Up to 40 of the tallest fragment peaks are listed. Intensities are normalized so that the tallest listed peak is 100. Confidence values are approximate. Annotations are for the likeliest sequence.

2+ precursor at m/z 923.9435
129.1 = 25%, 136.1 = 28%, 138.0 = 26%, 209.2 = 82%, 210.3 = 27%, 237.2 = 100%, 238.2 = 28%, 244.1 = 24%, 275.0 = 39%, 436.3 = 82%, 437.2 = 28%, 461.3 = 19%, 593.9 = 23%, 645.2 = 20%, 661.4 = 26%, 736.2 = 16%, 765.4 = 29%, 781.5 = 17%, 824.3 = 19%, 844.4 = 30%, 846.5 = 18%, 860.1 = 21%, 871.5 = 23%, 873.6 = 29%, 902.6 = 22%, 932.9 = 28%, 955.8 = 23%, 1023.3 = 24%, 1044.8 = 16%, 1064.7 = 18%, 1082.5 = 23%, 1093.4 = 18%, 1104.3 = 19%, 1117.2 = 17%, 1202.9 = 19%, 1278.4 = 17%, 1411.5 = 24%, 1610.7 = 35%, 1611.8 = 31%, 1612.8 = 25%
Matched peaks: y3 +GAK = 275.0 | y5 +SV = 461.3 | y7 +AE = 661.4 | y8 +Y = 824.3 | y10 +EE = 1082.5 | y15 = 1610.7 | b2 +HV = 237.2 | b7 = 765.4 | b10 2+ +EEY = 593.9 | y1-H2O = 129.1 | y16-H2O 2+ = 846.5 | a2 = 209.2 | Imm-Y = 136.1 | y15 isotope = 1611.8
Leading candidate: HVSIQEAEEYAESVGAK
Assignment confidence: 0.90
Modified residues: none
Bond coverage: 6 of 16
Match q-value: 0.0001
Residues whose order the peaks leave open: H1-V2, S3-A7, A11-E12, S13-V14, G15-K17

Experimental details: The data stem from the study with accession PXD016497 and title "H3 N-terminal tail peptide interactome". Sample organism: Xenopus laevis. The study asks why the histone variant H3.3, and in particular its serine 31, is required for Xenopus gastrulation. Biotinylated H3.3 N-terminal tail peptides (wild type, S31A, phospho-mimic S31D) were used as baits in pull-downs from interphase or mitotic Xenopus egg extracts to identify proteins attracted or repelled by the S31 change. Sample conditions: material: egg extract; extract: biotinylated H3.3 N-terminal tail peptide pull-down, streptavidin beads. The enzyme used for digestion was trypsin. Instrument used: Orbitrap Fusion. Fragmentation used: HCD. MS2 resolution: low (0.5 m/z tolerance).